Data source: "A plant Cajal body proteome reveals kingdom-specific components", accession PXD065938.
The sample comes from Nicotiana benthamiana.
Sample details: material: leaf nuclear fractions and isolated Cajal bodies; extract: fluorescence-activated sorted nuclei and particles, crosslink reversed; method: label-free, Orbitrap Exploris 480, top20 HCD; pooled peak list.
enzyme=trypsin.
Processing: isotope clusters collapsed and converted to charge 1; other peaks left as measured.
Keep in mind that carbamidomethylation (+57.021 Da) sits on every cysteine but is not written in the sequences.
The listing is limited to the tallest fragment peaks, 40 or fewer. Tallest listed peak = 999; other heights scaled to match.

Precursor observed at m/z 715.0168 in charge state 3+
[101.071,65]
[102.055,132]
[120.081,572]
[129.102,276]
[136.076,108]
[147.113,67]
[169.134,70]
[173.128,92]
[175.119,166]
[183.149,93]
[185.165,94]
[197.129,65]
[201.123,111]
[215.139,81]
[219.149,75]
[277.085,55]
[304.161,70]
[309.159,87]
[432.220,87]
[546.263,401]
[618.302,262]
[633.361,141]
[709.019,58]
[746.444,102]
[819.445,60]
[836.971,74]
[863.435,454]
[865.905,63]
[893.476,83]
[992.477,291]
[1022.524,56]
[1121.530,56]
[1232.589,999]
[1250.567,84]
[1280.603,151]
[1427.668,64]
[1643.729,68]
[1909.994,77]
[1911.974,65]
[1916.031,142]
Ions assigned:
ion	m/z
y1	175.12
y2	304.16
y3	432.22
y4	546.26
y5(2+)	309.16
y7	863.44
y8	992.48
y9	1121.53
y10	1250.57
b5	633.36
b6	746.44
b7	893.48
b8	1022.52
b10	1280.60
b11	1427.67
parent-H2O(3+)	709.02
int(M(+15.99)E)	277.09
imm(Q)	101.07
imm(E)	102.06
imm(F)	120.08
imm(Y)	136.08
ID: IKDYLLM(+15.99)EEEFVANQER (confidence 0.99)
PTMs: oxidation on M7
Elemental formula: C94H147N23O32S
Calculated monoisotopic mass: 2142.0303 Da
Precursor error: -0.8 ppm
Matched intensity: 54%
Backbone bonds with an ion: 12 of 16
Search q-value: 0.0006
Measured neutral mass: 2142.029 Da
Stretches of unproven order: I1-L5